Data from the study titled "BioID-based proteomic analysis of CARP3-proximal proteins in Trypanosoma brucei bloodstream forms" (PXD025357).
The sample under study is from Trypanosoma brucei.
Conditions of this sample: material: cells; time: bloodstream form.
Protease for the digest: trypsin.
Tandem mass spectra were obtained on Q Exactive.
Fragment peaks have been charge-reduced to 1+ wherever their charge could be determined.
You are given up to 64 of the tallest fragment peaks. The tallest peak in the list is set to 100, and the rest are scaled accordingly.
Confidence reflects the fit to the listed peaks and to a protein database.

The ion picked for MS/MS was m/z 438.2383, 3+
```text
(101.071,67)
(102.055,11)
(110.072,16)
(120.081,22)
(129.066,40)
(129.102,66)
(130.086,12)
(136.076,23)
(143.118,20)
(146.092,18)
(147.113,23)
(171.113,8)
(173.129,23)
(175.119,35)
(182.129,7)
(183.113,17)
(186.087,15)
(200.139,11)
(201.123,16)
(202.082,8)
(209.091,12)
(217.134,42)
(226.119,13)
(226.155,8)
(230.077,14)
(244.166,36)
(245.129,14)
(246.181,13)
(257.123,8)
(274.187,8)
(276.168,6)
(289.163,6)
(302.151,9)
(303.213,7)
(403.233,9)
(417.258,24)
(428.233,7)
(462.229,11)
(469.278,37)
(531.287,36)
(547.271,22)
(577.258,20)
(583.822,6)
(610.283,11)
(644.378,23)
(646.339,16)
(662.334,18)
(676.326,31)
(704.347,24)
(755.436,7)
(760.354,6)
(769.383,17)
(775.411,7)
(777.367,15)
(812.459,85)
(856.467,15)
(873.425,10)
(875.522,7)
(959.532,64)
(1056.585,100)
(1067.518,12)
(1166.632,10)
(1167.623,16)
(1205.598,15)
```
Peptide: AGQPFGSAKPQPK 99%
Calculated mass: 1311.6935 Da; Cleavages seen: 8 of 12; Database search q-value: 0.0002; Organism: Trypanosoma brucei
Annotated peaks: a2 101.071, immonium F 120.081, b2 129.066, y1-H2O 129.102, y1-NH3 130.086, y1 147.113, y2-H2O 226.155, y2 244.166, b3 257.123, int. PFG 302.151, y4 469.278, y11-H2O++ 583.822, y7 755.436, y8 812.459, y9 959.532, y10 1056.585, y11-H2O 1166.632, y11-NH3 1167.623